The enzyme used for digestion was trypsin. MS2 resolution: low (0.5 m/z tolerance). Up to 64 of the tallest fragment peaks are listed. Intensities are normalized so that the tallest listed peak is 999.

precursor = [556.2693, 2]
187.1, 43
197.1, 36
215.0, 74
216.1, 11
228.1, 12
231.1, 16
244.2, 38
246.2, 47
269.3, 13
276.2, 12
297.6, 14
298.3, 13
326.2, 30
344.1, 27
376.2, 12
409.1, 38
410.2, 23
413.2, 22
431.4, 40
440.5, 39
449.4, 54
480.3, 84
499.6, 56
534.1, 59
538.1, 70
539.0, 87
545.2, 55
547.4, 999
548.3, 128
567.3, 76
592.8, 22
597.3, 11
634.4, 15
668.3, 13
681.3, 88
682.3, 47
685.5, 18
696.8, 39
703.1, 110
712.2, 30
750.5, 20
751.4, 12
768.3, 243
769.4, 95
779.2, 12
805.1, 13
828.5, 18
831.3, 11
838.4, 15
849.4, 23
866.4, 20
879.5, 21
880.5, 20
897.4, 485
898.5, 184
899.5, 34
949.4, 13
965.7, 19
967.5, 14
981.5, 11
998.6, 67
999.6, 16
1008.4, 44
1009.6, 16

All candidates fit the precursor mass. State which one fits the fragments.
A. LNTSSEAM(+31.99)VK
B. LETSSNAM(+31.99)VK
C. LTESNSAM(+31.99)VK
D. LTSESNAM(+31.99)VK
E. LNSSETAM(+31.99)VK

C fits best. Matched b and y ions by option: 9 for A, 13 for B, 17 for C, 14 for D and 9 for E.

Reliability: highly likely
Fragment matches: 246.2 is y2, 409.1 is y3, 480.3 is y4, 567.3 is y5, 681.3 is y6, 768.3 is y7, 897.4 is y8, 449.4 is y8^2, 998.6 is y9, 215.0 is b2, 344.1 is b3, 431.4 is b4, 545.2 is b5, 703.1 is b7, 879.5 is y8-H2O, 197.1 is b2-H2O, 326.2 is b3-H2O, 413.2 is b4-H2O, 849.4 is b8-NH3, 187.1 is a2, 547.4 is precursor-H2O^2, 682.3 is y6+i, 769.4 is y7+i, 898.5 is y8+i, 999.6 is y9+i